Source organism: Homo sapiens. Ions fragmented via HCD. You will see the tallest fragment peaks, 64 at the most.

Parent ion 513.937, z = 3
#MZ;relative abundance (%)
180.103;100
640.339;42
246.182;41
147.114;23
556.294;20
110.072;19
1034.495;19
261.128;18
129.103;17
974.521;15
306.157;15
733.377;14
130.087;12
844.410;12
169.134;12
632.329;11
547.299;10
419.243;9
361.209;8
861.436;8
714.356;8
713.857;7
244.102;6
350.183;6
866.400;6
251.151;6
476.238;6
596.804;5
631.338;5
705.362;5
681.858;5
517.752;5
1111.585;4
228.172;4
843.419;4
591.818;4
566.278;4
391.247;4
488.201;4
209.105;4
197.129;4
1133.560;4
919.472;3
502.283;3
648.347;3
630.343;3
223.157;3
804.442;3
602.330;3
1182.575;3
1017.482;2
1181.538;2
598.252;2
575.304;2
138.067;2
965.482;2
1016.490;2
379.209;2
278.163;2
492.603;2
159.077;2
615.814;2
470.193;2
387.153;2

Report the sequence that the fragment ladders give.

Precursor m/z = 513.937, charge = 3+, neutral mass = 1538.789 Da.

From a start of water plus a proton (19.018), the y ions read from the C-terminal end:
y1 147.114: +128.096 = K
y2 246.182: +99.068 = V
y3 361.209: +115.027 = D
y4 476.238: +115.029 = D
y5 575.304: +99.066 = V
y6 632.329: +57.025 = G
y7 733.377: +101.048 = T
y8 861.436: +128.059 = Q
y9 974.521: +113.085 = L/I
y10 1111.585: +137.064 = H
Step from the final y ion to the whole peptide (MH+): 428.21 = an open gap

b ions, from the N-terminus, starting at a proton (1.007):
b2 261.128: +260.121 = possibly L/I + M(+15.99), or P + Y (order not shown)
b 566.278: +305.150 = an open gap

Between the cleavages of b 261.128 and y 1111.585, by the precursor mass: 168.09 = possibly A + P (order not shown)

These singly charged ions give only part of the sequence: [gap 260.121][gap 168.09]HLQTGVDDVK. L is written for L/I.

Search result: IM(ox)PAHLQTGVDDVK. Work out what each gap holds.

Gap 260.121 -> IM(ox) (260.119)
Gap 168.09 -> PA (168.090)
The peptide's calculated mass is 1538.776 Da.

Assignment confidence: near certain
Fragment assignments:
147.114,y1 +K
246.182,y2 +V
361.209,y3 +D
476.238,y4 +D
575.304,y5 +V
632.329,y6 +G
733.377,y7 +T
861.436,y8 +Q
974.521,y9 +L
1111.585,y10 +H
556.294,y10++
591.818,y11++ +A
640.339,y12++ +P
713.857,y13++ +M(ox)
261.128,b2 +IM(ox)
566.278,b5 +PAH
129.103,y1-H2O
130.087,y1-NH3
228.172,y2-H2O
843.419,y8-H2O
844.410,y8-NH3
631.338,y12-H2O++
681.858,y13-CH4SO++
197.129,b2-CH4SO
502.283,b5-CH4SO
492.603,prec-CH4SO+++
159.077,internal TG
209.105,internal AH
223.157,internal HL-CO
251.151,internal HL
306.157,internal PAH
379.209,internal HLQ
387.153,internal GVDD
419.243,internal PAHL
547.299,internal PAHLQ
648.347,internal PAHLQT
110.072,imm H
714.356,y13++ isotope